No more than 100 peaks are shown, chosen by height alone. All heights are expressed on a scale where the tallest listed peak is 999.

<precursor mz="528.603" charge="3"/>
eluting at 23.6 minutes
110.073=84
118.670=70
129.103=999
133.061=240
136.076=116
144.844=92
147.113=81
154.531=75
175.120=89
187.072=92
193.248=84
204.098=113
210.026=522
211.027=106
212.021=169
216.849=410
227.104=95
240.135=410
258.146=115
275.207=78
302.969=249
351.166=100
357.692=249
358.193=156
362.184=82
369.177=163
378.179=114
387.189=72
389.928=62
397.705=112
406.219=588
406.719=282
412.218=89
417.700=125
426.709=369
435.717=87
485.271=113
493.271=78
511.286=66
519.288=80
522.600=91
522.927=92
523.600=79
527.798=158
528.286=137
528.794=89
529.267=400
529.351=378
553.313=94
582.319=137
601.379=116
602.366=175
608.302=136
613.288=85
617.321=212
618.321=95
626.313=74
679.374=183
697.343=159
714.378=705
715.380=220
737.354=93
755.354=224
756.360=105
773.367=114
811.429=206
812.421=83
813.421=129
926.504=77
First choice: EKEKEEPPGEKVAN, very high
Molecular formula: C67H110N18O26; Monoisotopic mass: 1582.7839 Da; Matched intensity: 47%; Backbone bonds with an ion: 7 of 13; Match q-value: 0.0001; Taxon: Homo sapiens; Observed mass: 1582.787 Da; Order not shown by the fragments: E1-K2, K4-E6, G9-V12
Explained peaks: 133.061: y_1, 187.072: y_2-NH3, 204.098: y_2, 227.104: int(EP), 240.135: b_2-H2O, 258.146: b_2, 357.692: y_7 2+, 358.193: y_7 2+ 13C, 369.177: b_3-H2O, 378.179: b_6-H2O 2+, 387.189: b_3, 397.705: y_8-NH3 2+, 406.219: y_8 2+, 406.719: y_8 2+ 13C, 412.218: int(PGEK), 426.709: b_7-H2O 2+, 435.717: b_7 2+, 511.286: int(PGEKV), 522.600: prec-H2O 3+, 522.927: prec-NH3 3+, 617.321: y_6, 618.321: y_6 13C, 626.313: b_5-H2O, 697.343: y_7-NH3, 714.378: y_7, 715.380: y_7 13C, 755.354: b_6-H2O, 756.360: b_6-H2O 13C, 773.367: b_6, 811.429: y_8

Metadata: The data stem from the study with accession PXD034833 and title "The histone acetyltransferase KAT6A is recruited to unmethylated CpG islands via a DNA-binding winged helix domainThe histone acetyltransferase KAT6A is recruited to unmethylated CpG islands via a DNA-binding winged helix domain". This one is from Homo sapiens. Sample details: strain: HEK293; material: cells; extract: FLAG immunoprecipitation. Cleavage enzyme: trypsin. Setup: Q Exactive HF, HCD.